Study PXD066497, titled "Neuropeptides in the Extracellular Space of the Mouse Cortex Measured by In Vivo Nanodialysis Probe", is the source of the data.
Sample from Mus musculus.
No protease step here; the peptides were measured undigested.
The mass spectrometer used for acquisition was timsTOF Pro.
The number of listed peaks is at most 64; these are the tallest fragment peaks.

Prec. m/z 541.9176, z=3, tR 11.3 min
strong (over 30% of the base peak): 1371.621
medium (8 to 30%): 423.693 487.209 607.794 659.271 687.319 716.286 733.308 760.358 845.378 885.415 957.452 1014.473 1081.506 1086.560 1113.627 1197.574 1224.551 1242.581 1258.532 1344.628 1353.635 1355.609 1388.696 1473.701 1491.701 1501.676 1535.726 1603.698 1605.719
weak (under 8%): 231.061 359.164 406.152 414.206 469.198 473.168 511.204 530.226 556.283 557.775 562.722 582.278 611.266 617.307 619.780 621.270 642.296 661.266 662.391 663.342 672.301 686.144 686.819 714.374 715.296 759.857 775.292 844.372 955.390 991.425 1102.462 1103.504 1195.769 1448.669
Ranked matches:
1) AGDKDGDGKIGVEEFS [near certain]
Precursor error: -7.0 ppm; Intensity explained: 30%; Protein match: Parvalbumin alpha (Pvalb, P32848); Location: 89-104
Peak labels:
- 469.198: b5-H2O
- 487.209: b5
- 511.204: y4
- 716.286: b8
- 759.857: b15^2
- 844.372: b9
- 957.452: b10
- 1014.473: b11
- 1242.581: b13
- 1371.621: b14
- 1501.676: b15-NH3